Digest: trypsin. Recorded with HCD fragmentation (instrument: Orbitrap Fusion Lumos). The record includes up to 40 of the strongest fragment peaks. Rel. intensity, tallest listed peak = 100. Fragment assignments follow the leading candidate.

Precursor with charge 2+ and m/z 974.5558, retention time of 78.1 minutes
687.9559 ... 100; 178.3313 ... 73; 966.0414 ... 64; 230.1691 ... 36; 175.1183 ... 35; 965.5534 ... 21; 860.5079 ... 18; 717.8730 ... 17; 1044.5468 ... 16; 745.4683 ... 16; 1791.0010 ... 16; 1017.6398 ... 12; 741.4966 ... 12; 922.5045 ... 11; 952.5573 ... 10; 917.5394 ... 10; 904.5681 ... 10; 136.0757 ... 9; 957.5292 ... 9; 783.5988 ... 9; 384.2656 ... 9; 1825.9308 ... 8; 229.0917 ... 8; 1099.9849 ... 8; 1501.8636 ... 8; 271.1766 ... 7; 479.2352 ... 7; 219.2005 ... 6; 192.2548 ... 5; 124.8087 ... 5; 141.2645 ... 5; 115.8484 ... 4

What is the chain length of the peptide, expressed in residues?
The peptide is 14 residues long.

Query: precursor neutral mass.
(m/z − 1.00728) × 2 = 1947.097 Da.

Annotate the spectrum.
175.12 = y1; 741.50 = y6; 904.57 = y7; 1017.64 = y8; 687.96 = y9²⁺; 745.47 = y10²⁺; 860.51 = y12²⁺; 917.54 = y13²⁺; 229.09 = b2; 1044.55 = b7; 717.87 = b10²⁺; 271.18 = y2-NH3; 384.27 = y3-NH3; 965.55 = precursor-H2O²⁺; 966.04 = precursor-NH3²⁺; 136.08 = imm Y; 230.17 = whole tag

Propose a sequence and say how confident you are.
NNTEDK[TMT6plex]LYNLLLLR (very high, 99%)

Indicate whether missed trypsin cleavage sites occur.
Yes, 1: after K6.

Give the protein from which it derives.
Ubiquitin carboxyl-terminal hydrolase 15 (USP15, Q9Y4E8), residues 600 to 613.

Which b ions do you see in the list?
b2, b7 and b10.

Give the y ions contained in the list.
y1, y6, y7, y8, y9, y10, y12 and y13.